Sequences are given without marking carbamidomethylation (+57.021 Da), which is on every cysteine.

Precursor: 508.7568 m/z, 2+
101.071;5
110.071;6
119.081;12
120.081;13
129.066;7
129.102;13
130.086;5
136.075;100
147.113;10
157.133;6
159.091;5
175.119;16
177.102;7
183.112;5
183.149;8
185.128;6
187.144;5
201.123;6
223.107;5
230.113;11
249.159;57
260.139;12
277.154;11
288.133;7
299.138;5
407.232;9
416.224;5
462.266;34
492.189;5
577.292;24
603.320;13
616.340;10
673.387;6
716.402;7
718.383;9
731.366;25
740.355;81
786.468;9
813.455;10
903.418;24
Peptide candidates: {"LYYDSLSR": "very high"}
Modified residues: none
Share of listed intensity explained: 58%
From protein: Rab GDP dissociation inhibitor (LOC116298195, A0A6P8IC16)
Location: 211-218
Observed mass: 1015.499 Da
Peak labels:
| m/z | ion |
|---|---|
| 136.075 | Imm-Y |
| 175.119 | y(1) |
| 183.112 | SL-H2O internal |
| 201.123 | SL internal |
| 249.159 | a(2) |
| 277.154 | b(2) |
| 462.266 | y(4) |
| 577.292 | y(5) |
| 740.355 | y(6) |
| 903.418 | y(7) |

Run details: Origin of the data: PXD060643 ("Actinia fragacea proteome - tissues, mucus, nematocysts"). organism=Actinia fragacea. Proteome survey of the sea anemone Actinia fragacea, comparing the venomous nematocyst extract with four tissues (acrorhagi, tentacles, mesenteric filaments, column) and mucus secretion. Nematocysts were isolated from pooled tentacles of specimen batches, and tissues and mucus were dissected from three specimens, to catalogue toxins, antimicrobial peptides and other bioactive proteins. Sample conditions: material: nematocysts; extract: SDT buffer protein extract, trypsin digest. Cleavage enzyme: trypsin. Acquisition instrument: Q Exactive HF.